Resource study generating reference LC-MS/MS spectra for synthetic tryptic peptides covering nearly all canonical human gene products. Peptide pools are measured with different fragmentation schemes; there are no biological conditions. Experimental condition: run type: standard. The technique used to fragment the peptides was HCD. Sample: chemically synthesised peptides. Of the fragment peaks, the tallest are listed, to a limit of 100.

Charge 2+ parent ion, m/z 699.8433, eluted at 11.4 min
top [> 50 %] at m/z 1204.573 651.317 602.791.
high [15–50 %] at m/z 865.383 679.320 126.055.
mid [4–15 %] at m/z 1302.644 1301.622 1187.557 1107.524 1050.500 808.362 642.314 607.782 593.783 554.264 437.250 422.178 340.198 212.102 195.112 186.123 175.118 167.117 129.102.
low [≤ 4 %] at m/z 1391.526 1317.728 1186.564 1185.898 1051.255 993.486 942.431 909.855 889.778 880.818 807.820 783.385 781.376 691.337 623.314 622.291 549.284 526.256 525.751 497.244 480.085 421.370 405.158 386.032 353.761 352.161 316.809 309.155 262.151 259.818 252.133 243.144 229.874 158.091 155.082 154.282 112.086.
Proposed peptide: PPPGGKGEGTVC(cam)SR - secure
PTMs: carbamidomethylation on C12; Elemental formula: C57H95N19O20S; Precursor mass error: -0.1 ppm; Explained intensity: 83%; Bonds covered: 12 of 13; Residues whose order the peaks leave open: T10-V11
Annotation: imm(R-NH3) 112.086, int(PG) 155.082, y_1-NH3 158.091, a_2 167.117, y_1 175.118, int(GK) 186.123, b_2 195.112, int(PGG) 212.102, int(GGK) 243.144, int(PPG) 252.133, y_2 262.151, int(PPGG) 309.155, int(PGGK) 340.198, y_3-NH3 405.158, y_3 422.178, int(PPGGK) 437.250, y_9²⁺ 497.244, y_10²⁺ 525.751, y_10²⁺+i 526.256, y_11²⁺ 554.264, y_12-H2O²⁺ 593.783, y_12²⁺ 602.791, y_5 622.291, y_13-H2O²⁺ 642.314, y_13²⁺ 651.317, y_6 679.320, parent-NH3²⁺ 691.337, y_7 808.362, y_8 865.383, y_9 993.486, y_10 1050.500, y_11 1107.524, y_12-H2O 1186.564, y_12-NH3 1187.557, y_12 1204.573, y_13 1301.622